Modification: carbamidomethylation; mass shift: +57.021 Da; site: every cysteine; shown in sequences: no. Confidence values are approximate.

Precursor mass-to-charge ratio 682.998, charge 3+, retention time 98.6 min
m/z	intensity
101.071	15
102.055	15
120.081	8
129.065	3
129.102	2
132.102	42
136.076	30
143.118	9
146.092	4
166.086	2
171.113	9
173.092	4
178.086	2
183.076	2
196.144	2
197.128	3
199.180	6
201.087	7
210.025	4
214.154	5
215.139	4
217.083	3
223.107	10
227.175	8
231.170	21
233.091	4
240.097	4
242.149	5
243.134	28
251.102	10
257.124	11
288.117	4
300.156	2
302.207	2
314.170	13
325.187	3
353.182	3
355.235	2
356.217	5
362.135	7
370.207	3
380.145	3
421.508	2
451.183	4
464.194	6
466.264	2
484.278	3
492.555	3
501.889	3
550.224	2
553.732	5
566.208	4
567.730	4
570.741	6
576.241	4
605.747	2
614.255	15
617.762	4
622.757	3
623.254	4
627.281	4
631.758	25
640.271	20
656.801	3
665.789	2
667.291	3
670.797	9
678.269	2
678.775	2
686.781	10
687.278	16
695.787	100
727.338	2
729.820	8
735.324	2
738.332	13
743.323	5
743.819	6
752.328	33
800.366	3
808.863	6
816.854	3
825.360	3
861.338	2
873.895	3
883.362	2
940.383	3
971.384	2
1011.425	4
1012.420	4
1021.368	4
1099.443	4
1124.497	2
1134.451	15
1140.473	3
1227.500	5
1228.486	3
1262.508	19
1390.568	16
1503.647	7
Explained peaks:
- 132.102: y1 +L
- 231.170: y2 +V
- 302.207: y3 +A
- 251.102: b2 +YS
- 380.145: b3 +E
- 451.183: b4 +A
- 566.208: b5 +D
- 861.338: b8 +ASH
- 1021.368: b9 +C
- 1134.451: b10 +I
- 567.730: b10^2
- 1262.508: b11 +Q
- 631.758: b11^2
- 1390.568: b12 +Q
- 695.787: b12^2
- 1503.647: b13 +I
- 752.328: b13^2
- 233.091: b2-H2O
- 362.135: b3-H2O
- 622.757: b11-H2O^2
- 686.781: b12-H2O^2
- 687.278: b12-NH3^2
- 743.323: b13-H2O^2
- 743.819: b13-NH3^2
- 223.107: a2
- 143.118: int AV-CO
- 171.113: int AV
- 173.092: int EA-CO
- 183.076: int EA-H2O
- 199.180: int IL-CO
- 201.087: int EA
- 214.154: int IQ-CO
- 215.139: int LE-CO
- 217.083: int SE
- 227.175: int IL
- 242.149: int IQ
- 243.134: int LE
- 257.124: int QQ
- 288.117: int SEA
- 300.156: int EAV
- 314.170: int LEA
- 355.235: int QIL
- 356.217: int ILE
- 370.207: int IQQ
- 484.278: int QILE
- 101.071: Imm-Q
- 102.055: Imm-E
- 136.076: Imm-Y
- 623.254: b11-H2O^2 isotope
Ranking:
1) YSEADASHCIQQILEAVL 0.99
Modifications: only the fixed ones
Monoisotopic mass: 2045.9728 Da
Explained intensity: 73%
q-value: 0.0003
Precursor neutral mass: 2045.972 Da
Order not fixed by the main ion series: Y1-S2, A6-H8, L14-E15

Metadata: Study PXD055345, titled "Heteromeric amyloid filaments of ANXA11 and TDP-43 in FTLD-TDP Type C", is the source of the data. The sample under study is from Homo sapiens. Sarkosyl-insoluble filaments, HFIP disassembly, urea, reduction/alkylation, chymotrypsin digestion, STAGE-tip fractionation (5-60% MeCN), nanoLC C18, Q Exactive Plus, DDA top15. Sample conditions: material: prefrontal cortex, sarkosyl-insoluble filament extract; clinical group: FTLD-TDP type C; extract: sarkosyl-insoluble, chymotrypsin digest; fraction: 1. The proteins underwent chymotrypsin digestion. Acquisition: HCD on Q Exactive Plus.